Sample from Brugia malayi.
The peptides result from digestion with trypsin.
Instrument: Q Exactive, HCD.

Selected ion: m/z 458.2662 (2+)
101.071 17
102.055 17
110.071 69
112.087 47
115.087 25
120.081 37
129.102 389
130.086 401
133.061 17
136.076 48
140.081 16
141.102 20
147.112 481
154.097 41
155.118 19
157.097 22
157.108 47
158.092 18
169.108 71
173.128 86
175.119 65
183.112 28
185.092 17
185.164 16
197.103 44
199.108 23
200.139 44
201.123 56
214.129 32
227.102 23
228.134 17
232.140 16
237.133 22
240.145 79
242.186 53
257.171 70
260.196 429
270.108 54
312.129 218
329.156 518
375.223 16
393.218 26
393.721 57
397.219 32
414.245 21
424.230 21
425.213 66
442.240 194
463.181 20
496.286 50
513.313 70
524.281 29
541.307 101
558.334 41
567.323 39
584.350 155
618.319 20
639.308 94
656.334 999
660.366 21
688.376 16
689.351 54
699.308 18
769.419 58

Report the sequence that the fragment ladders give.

The neutral mass calculated from the precursor m/z 458.2662 and charge 2+ is 914.518 Da.

y ladder as read from the C-terminus, with water plus a proton (19.018) as the base:
y1 147.112: +128.094 = K
y2 260.196: +113.084 = L/I
y3 375.223: +115.027 = D
Final y -> MH+: 540.30 = an unread stretch

b ladder, read from the N-terminal end, beginning with a proton (1.007):
b2 214.129: +213.122 = a gap that may be G + R, or N + V (this step gives no order)
b3 329.156: +115.027 = D
b4 442.240: +113.084 = L/I
b5 541.307: +99.067 = V
b6 656.334: +115.027 = D
b7 769.419: +113.085 = L/I
Gap between the last b ion and the whole peptide (MH+, less water): 128.10 = K

These singly charged ions give only part of the sequence: [213.122 Da]DLVDLK. I and L are not distinguished.

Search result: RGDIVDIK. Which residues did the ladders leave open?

The gap of 213.122 is RG, calculated 213.123.
The peptide's calculated mass is 914.519 Da.

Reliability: almost certain
What each peak is:
112.087: R-NH3 immonium
129.102: y1-H2O
130.086: y1-NH3
147.112: y1
197.103: b2-NH3
214.129: b2
242.186: y2-H2O
260.196: y2
312.129: b3-NH3
329.156: b3
375.223: y3
414.245: a4
424.230: b4-H2O
425.213: b4-NH3
442.240: b4
513.313: a5
524.281: b5-NH3
541.307: b5
639.308: b6-NH3
656.334: b6
769.419: b7